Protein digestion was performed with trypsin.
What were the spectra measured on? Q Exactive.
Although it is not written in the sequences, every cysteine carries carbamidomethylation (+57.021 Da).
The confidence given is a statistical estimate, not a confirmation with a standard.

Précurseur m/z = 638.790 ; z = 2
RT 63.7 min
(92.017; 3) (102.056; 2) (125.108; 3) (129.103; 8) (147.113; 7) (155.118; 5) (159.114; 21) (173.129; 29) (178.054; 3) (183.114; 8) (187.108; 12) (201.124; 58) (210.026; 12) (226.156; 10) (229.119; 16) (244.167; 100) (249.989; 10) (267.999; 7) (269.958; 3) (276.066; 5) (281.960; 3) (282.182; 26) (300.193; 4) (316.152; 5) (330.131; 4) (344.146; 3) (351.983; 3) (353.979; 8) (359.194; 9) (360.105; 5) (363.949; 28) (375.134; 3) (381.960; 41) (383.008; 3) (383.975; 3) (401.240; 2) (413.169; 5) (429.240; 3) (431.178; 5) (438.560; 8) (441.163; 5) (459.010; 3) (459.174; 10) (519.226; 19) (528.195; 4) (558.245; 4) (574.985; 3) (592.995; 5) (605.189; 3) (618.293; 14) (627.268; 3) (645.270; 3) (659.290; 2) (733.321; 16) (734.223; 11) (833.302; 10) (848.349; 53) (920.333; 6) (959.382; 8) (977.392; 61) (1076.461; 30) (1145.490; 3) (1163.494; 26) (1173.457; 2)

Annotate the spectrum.
- 102.056: imm(E)
- 129.103: y1-H2O+
- 147.113: y1+
- 159.114: int SV-CO
- 173.129: a2+
- 183.114: b2-H2O+
- 187.108: int SV
- 201.124: b2+
- 226.156: y2-H2O+
- 229.119: int VE
- 244.167: y2+
- 276.066: int CD
- 282.182: b3-H2O+
- 300.193: b3+
- 316.152: int SVE
- 330.131: int DDV
- 344.146: int VED
- 359.194: y3+
- 360.105: int EDD
- 375.134: int DVC
- 401.240: a4+
- 429.240: b4+
- 431.178: int SVED
- 459.174: int VEDD
- 519.226: y4+
- 618.293: y5+
- 659.290: b6+
- 733.321: y6+
- 848.349: y7+
- 959.382: y8-H2O+
- 977.392: y8+
- 1076.461: y9+
- 1145.490: y10-H2O+
- 1163.494: y10+

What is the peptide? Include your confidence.
LSVEDDVCDPK (confidence 0.99)

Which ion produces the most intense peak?
You are looking at y2+ at m/z 244.167, which corresponds to the last 2 residues (PK), charge 1+.

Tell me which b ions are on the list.
b2, b3, b4 and b6.

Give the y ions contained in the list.
y1, y2, y3, y4, y5, y6, y7, y8, y9 and y10.

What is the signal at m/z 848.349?
Ion: y7+. m/z: 848.349. Corresponds to the last 7 residues (DDVCDPK), charge 1+.